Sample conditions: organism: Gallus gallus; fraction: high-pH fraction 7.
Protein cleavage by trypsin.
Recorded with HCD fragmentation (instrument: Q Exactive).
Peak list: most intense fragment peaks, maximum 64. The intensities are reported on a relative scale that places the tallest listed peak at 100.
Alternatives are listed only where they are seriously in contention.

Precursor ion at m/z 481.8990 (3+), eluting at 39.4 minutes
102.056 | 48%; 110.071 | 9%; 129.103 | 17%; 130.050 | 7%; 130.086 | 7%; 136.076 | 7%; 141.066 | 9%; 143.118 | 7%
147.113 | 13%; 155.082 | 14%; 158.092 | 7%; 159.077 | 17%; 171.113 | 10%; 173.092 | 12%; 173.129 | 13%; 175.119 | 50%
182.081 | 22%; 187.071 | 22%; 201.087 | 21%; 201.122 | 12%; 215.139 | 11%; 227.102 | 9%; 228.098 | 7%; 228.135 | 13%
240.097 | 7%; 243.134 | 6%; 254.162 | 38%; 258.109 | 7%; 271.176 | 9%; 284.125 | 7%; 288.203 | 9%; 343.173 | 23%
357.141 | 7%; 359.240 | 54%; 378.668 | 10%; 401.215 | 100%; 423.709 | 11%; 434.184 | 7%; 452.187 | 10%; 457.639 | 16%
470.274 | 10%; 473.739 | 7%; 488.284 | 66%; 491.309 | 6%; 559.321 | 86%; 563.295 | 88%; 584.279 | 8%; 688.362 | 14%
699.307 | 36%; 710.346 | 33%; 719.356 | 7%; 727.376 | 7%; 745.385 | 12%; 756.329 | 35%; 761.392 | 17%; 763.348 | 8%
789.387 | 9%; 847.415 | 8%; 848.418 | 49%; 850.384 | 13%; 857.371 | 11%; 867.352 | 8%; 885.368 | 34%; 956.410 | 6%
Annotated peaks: 175.12 is y_1; 288.20 is y_2; 359.24 is y_3; 488.28 is y_4; 559.32 is y_5; 688.36 is y_6; 745.39 is y_7; 187.07 is b_2; 343.17 is b_3; 584.28 is b_6; 699.31 is b_7; 756.33 is b_8; 378.67 is b_8++; 885.37 is b_9; 956.41 is b_10; 158.09 is y_1-NH3; 271.18 is y_2-NH3; 470.27 is y_4-H2O; 727.38 is y_7-H2O; 434.18 is b_9-H2O++; 159.08 is a_2; 857.37 is a_9; 155.08 is int PG; 173.09 is int EA-CO; 201.09 is int EA; 240.10 is int GEA-H2O; 254.16 is int RP; 258.11 is int GEA; 357.14 is int PGSD; 102.06 is E immonium
Proposed peptide: GERPGSDGEAEALR (0.99)
Mods: none
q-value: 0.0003
Measured neutral mass: 1442.675 Da